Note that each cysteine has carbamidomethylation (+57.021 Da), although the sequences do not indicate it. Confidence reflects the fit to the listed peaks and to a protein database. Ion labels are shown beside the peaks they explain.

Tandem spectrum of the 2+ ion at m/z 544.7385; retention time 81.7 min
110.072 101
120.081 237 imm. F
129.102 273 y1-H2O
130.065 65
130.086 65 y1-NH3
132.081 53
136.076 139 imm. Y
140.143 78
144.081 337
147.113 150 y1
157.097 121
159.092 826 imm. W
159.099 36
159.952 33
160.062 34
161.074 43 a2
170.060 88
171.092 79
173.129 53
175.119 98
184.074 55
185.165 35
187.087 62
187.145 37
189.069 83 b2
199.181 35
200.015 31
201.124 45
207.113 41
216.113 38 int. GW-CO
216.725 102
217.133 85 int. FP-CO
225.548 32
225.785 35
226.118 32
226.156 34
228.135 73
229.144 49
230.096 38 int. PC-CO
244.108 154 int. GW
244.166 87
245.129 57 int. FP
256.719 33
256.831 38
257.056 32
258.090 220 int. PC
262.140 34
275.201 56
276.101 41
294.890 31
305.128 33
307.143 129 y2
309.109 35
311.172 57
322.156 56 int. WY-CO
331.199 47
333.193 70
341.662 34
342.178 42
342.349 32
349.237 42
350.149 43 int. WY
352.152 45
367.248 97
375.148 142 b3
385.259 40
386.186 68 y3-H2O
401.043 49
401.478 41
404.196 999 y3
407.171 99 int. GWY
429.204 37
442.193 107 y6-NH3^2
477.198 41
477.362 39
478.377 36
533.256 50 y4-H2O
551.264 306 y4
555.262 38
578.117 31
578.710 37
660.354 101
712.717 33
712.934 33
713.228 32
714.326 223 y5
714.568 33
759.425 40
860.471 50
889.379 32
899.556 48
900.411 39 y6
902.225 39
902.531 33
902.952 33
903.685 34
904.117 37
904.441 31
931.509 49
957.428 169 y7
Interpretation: MGWYFPCK
ID confidence: almost certain, 99%
Lower-ranked matches: none found
Modified residues: only the fixed ones | Elemental formula: C52H69N11O11S2 | Precursor mass error: +0.5 ppm | From protein: chitin synthase (A0A0F7SY79) | Position in protein: 357-364 | Precursor neutral mass: 1087.462 Da | Residues the ladder does not order: none

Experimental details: The sample originates from Phaffia rhodozyma. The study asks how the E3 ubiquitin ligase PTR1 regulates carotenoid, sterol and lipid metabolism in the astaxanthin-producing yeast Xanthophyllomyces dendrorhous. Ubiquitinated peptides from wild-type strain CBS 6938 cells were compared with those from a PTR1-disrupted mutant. Protein digestion was performed with trypsin. Instrument: Q Exactive HF-X, HCD.